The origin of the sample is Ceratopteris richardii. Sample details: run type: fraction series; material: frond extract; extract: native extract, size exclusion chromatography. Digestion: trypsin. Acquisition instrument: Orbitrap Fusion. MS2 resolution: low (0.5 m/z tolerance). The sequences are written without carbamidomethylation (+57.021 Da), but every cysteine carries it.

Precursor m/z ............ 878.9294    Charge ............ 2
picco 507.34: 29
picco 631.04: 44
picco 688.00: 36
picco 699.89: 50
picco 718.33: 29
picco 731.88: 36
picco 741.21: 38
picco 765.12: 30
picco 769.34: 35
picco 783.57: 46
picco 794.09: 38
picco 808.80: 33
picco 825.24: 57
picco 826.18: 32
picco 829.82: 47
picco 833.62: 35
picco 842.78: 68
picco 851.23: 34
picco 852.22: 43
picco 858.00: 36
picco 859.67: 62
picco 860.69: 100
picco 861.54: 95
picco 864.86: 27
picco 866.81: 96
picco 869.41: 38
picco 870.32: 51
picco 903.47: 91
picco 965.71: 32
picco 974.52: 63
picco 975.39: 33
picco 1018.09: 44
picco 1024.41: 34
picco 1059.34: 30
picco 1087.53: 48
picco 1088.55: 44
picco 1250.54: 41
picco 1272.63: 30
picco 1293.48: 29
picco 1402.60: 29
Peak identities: 718.33 is y(6) | 903.47 is y(9) +GGA | 974.52 is y(10) +A | 1087.53 is y(11) +I | 1250.54 is y(12) +Y | 507.34 is b(4) | 783.57 is b(6) +YI | 765.12 is b(6)-H2O | 870.32 is parent-H2O++ | 975.39 is y(10) isotope
Candidates, best first: {"YDVEYIAGGATQNSIR": "90%"}
Modified residues: none
Formula: C76H117N21O27
Calculated mass: 1755.8428 Da
Intensity explained: 25%
Bonds covered: 5 of 15
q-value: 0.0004
Protein's organism: Ceratopteris richardii
Precursor neutral mass: 1755.844 Da
Residues whose order the peaks leave open: Y1-E4, G8-A10, T11-R16